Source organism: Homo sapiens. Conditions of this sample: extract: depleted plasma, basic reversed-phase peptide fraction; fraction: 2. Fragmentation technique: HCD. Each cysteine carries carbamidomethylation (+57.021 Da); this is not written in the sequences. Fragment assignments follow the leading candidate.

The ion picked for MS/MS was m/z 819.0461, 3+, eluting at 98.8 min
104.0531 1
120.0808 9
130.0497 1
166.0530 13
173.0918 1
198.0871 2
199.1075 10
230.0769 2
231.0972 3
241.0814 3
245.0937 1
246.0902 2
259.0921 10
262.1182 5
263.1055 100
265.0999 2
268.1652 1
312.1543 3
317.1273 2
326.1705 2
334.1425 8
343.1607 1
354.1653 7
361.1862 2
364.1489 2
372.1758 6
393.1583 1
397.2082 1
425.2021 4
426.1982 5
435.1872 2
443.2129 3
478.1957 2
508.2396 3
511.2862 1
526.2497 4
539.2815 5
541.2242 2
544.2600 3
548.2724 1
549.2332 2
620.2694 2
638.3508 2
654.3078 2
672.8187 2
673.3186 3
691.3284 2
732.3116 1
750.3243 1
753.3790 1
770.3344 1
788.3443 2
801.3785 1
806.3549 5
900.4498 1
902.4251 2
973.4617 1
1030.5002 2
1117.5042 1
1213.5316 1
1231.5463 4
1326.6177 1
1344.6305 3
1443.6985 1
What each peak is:
  166.0530 y1
  263.1055 y2
  334.1425 y3
  478.1957 y5
  549.2332 y6
  620.2694 y7
  259.0921 b2
  372.1758 b3
  443.2129 b4
  544.2600 b5
  691.3284 b6
  806.3549 b7
  1117.5042 b10
  1231.5463 b11
  1344.6305 b12
  1443.6985 b13
  199.1075 y2-CH4SO
  245.0937 y2-H2O
  241.0814 b2-H2O
  354.1653 b3-H2O
  425.2021 b4-H2O
  526.2497 b5-H2O
  673.3186 b6-H2O
  788.3443 b7-H2O
  1213.5316 b11-H2O
  1326.6177 b12-H2O
  231.0972 a2
  173.0918 int AT
  230.0769 int DN
  246.0902 int NM
  262.1182 int FN
  312.1543 int DPV
  317.1273 int NMA
  343.1607 int DNI
  361.1862 int VFN
  364.1489 int TFD
  393.1583 int FNM
  426.1982 int PVDN
  435.1872 int ATFD
  539.2815 int PVDNI
  638.3508 int PVDNIV
  104.0531 immonium M
  120.0808 immonium F
Best match: EELATFDPVDNIVFNMAAGSAPM[Oxidation]
Probability correct: 99%
Elemental formula: C107H163N25O37S2
Calculated mass: 2454.1083 Da
Precursor mass error: +3.3 ppm
From protein: Apolipoprotein M (APOM, O95445)
Taxon: Homo sapiens